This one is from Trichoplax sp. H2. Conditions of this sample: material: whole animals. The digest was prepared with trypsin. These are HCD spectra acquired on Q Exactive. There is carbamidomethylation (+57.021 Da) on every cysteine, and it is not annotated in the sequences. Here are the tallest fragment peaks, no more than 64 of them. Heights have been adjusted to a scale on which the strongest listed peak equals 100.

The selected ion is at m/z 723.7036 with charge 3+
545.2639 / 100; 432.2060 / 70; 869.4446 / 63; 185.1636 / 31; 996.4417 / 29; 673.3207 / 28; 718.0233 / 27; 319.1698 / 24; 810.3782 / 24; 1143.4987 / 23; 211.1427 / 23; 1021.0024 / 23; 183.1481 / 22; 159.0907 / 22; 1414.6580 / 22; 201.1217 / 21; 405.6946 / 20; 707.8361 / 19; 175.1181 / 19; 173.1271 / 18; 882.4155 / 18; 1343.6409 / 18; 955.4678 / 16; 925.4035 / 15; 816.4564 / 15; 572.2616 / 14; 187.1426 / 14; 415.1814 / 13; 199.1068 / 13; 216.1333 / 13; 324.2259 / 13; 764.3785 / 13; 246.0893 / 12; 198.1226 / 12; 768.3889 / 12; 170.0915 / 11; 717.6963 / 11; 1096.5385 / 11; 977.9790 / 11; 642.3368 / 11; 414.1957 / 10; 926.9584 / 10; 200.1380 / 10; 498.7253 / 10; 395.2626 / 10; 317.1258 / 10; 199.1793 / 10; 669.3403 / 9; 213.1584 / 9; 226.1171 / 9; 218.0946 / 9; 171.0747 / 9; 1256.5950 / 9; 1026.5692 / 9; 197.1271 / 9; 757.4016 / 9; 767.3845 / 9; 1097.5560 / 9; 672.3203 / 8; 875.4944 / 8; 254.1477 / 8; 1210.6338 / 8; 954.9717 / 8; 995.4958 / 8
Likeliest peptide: KSTDPIIASLFADHQPEGSR [0.99]
Mods: none
Formula: C94H149N27O32
Intensity explained: 74%
Backbone bonds with an ion: 16 of 19
From protein: Myosin motor domain-containing protein (TRIADDRAFT_20764, B3RQ46)
Stretches of unproven order: P5-I6, P16-E17, G18-S19
Marked peaks: 159.0907 (b(3)++) | 173.1271 (internal SL-CO) | 175.1181 (y(1)) | 183.1481 (internal PI-CO) | 198.1226 (b(2)-H2O) | 199.1068 (b(2)-NH3) | 201.1217 (internal SL) | 211.1427 (internal PI) | 216.1333 (b(2)) | 226.1171 (internal QP) | 319.1698 (y(3)) | 324.2259 (internal PII) | 395.2626 (internal PIIA) | 405.6946 (y(7)++) | 414.1957 (b(4)-H2O) | 415.1814 (b(4)-NH3) | 432.2060 (b(4)) | 498.7253 (y(9)++) | 545.2639 (y(5)) | 572.2616 (y(10)++) | 642.3368 (b(6)) | 672.3203 (y(12)++) | 673.3207 (y(6)) | 707.8361 (y(13)++) | 717.6963 (precursor-H2O+++) | 718.0233 (precursor-NH3+++) | 764.3785 (y(14)++) | 810.3782 (y(7)) | 869.4446 (y(16)++) | 925.4035 (y(8)) | 926.9584 (y(17)++) | 996.4417 (y(9)) | 1021.0024 (y(19)++) | 1026.5692 (b(10)) | 1143.4987 (y(10)) | 1256.5950 (y(11)) | 1343.6409 (y(12)) | 1414.6580 (y(13))